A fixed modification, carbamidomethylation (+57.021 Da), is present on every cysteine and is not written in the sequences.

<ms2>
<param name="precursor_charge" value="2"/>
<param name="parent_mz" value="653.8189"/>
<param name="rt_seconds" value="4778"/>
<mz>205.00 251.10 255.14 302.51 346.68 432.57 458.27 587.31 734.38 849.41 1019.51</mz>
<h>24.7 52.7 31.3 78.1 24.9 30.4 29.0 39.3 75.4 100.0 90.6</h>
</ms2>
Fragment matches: y4 (458.27); y5 +E (587.31); y6 +F (734.38); y7 +D (849.41); y9 +GL (1019.51); y2-NH3 (255.14)
Potential peptides: {"SAEGLDFEVSPR": "90%"}
Mods: none; Calculated mass: 1305.6201 Da; Mass error: +2.4 ppm; Explained intensity: 63%; Bond coverage: 5 of 11; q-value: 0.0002; Source protein: Protocadherin-16 (DCHS1, Q96JQ0); Residues: 2128-2139; Order taken from the database: S1-E3, G4-L5, V9-R12

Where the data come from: organism=Homo sapiens. Conditions of this sample: method: label-free LC-MS/MS, Q Exactive HF-X. Proteins were subjected to digestion with trypsin. The method of fragmentation was HCD.